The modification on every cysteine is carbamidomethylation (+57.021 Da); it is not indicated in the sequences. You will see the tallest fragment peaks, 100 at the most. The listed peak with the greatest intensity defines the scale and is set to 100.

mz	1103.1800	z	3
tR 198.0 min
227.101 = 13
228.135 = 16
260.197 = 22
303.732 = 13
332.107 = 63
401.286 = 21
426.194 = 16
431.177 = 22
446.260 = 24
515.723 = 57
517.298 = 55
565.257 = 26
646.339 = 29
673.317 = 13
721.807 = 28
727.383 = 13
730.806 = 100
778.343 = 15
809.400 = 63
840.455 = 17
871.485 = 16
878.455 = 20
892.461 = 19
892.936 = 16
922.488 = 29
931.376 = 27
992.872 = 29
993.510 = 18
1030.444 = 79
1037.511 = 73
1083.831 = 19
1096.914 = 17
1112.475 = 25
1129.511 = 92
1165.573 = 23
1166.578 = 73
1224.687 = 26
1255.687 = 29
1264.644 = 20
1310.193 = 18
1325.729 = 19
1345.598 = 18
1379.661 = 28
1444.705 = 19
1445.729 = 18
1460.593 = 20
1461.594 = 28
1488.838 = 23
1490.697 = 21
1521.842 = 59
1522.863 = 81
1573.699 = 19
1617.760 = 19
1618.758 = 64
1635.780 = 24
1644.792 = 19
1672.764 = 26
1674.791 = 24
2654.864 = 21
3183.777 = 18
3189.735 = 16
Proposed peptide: QGTREEDDVVSEDLVQQDVQDLYEAGELK
P(correct): 0.90
Mods: none | Molecular formula: C138H219N37O57 | Theoretical neutral mass: 3306.5376 Da | Matched intensity: 62% | Backbone bonds with an ion: 17 of 28 | Taxon: Homo sapiens | Residues whose order the peaks leave open: Q1-D8, S11-E12, G26-E27, L28-K29
What each peak is: 228.135 int. VQ, 260.197 y2+, 332.107 int. SED, 431.177 int. VSED, 446.260 y4+, 515.723 b9++, 517.298 y5+, 565.257 b10++, 646.339 y6+, 721.807 b13-H2O++, 730.806 b13++, 778.343 b14-H2O++, 809.400 y7+, 922.488 y8+, 931.376 b8+, 1030.444 b9+, 1037.511 y9+, 1112.475 b10-NH3+, 1129.511 b10+, 1165.573 y10+, 1264.644 y11+, 1345.598 b12+, 1379.661 y12+, 1460.593 b13+, 1461.594 b13+ isotope, 1490.697 y13-NH3+, 1573.699 b14+, 1617.760 y14-H2O+, 1618.758 y14-NH3+, 1635.780 y14+, 1672.764 b15+

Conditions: Sampled organism(s): Homo sapiens. Experimental condition: material: saphenous vein tissue; clinical group: normal saphenous vein; extract: 0.5 M NaCl extract. Fragmentation by HCD.